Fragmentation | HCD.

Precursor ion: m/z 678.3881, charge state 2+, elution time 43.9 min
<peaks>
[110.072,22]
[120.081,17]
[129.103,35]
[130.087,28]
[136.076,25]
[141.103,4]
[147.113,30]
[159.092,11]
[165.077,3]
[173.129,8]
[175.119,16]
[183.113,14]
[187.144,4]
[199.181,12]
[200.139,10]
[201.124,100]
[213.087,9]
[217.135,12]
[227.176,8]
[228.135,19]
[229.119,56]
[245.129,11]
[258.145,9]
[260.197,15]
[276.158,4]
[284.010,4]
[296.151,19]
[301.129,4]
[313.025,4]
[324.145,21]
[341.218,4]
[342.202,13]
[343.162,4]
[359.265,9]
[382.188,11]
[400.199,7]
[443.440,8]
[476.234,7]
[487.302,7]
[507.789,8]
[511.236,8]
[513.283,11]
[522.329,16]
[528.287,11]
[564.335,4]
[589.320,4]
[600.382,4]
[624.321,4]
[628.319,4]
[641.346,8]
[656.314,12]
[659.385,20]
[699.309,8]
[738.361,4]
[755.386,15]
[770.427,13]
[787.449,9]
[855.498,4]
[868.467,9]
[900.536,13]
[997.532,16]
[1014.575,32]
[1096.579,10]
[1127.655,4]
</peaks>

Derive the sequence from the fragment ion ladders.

With a charge of 2+, the precursor at m/z 678.3881 amounts to 1354.762 Da as a neutral molecule.

From a start of water plus a proton (19.018), the y ions read from the C-terminal end:
y1 147.113: +128.095 = K
y2 260.197: +113.084 = L/I
y3 359.265: +99.068 = V
y4 522.329: +163.064 = Y
y5 659.385: +137.056 = H
y6 787.449: +128.064 = Q
y7 900.536: +113.087 = L/I
y8 1014.575: +114.039 = N
y9 1127.655: +113.080 = L/I
MH+ - last y ion: 228.11 = a gap, perhaps D + L/I, or E + V

From the N-terminus, the b series, with one proton (1.007) as its origin:
b2 229.119: +228.112 = a gap, perhaps D + L/I, or E + V, or M + P
b3 342.202: +113.083 = L/I
b(n) 1096.579: +754.377 = unidentified residues
Spacing between the final b ion and MH+ minus water: 241.18 = a gap, perhaps K + L/I

So far the sequence reads [228.112 Da]LNLQHYVLK, with masses in place of the unread parts. Mass does not tell L from I, so L stands for either.

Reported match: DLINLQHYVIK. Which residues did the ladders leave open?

DL accounts for the 228.112 gap (calc. 228.111).
The peptide's calculated mass is 1354.761 Da.

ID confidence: high
Ions assigned: y1 (147.113), y2 (260.197), y3 (359.265), y4 (522.329), y5 (659.385), y6 (787.449), y7 (900.536), y8 (1014.575), y8²⁺ (507.789), y9 (1127.655), y9²⁺ (564.335), b2 (229.119), b3 (342.202), b9 (1096.579), y1-H2O (129.103), y1-NH3 (130.087), y6-NH3 (770.427), a2 (201.124), internal LI-CO (199.181), internal IN-CO (200.139), internal LI (227.176), internal IN (228.135), internal HY (301.129), internal LIN (341.218), internal HYV (400.199), internal HYVI (513.283), imm H (110.072), imm Y (136.076)